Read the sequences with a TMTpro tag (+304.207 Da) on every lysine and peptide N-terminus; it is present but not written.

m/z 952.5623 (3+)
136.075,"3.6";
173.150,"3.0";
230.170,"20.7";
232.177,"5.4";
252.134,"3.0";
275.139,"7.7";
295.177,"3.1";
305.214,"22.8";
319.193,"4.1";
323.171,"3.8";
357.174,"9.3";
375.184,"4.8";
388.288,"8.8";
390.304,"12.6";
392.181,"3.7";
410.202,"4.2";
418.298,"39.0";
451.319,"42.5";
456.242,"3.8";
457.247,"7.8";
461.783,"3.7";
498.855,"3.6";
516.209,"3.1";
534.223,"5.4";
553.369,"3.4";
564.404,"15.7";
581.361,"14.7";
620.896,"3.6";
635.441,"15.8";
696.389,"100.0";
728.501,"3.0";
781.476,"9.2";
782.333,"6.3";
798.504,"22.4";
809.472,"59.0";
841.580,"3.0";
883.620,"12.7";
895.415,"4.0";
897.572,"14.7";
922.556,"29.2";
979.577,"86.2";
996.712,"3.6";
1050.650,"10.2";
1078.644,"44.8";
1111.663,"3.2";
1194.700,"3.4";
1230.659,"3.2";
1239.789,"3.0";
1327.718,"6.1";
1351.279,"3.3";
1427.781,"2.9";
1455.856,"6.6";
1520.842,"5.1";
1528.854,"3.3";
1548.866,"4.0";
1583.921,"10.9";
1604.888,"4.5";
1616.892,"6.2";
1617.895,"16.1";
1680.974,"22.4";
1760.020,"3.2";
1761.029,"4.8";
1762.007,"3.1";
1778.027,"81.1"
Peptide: LYDILGVPPGASENELKK
ID confidence: very strong
PTMs: only the fixed ones
Calculated mass: 2854.6626 Da
Bonds covered: 14 of 17
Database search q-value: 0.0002
Observed mass: 2854.665 Da
Assignments:
* 451.319 = y1
* 883.620 = y2
* 996.712 = y3
* 498.855 = y3++
* 1239.789 = y5
* 1455.856 = y7
* 1583.921 = y9
* 1680.974 = y10
* 1778.027 = y11
* 418.298 = b1
* 581.361 = b2
* 696.389 = b3
* 809.472 = b4
* 922.556 = b5
* 979.577 = b6
* 1078.644 = b7
* 1616.892 = b13
* 1760.020 = y11-H2O
* 390.304 = a1
* 553.369 = a2
* 781.476 = a4
* 1050.650 = a7
* 252.134 = int. PPG
* 323.171 = int. PPGA
* 357.174 = int. NEL
* 392.181 = int. YDI
* 410.202 = int. PPGAS
* 136.075 = immonium Y
* 305.214 = whole tag
* 1761.029 = y11-H2O isotope

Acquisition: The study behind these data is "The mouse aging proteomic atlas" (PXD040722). Origin (species): Mus musculus. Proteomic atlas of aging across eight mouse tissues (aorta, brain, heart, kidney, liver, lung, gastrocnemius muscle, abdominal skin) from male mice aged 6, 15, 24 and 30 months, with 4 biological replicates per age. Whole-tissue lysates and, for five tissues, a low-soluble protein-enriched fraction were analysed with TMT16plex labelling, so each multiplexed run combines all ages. The sample: strain: C57BL/6J; genotype: wild type; mixed in run: ages 6, 15, 24 and 30 months. The digesting enzyme was trypsin. The peptides were measured on Orbitrap Fusion Lumos.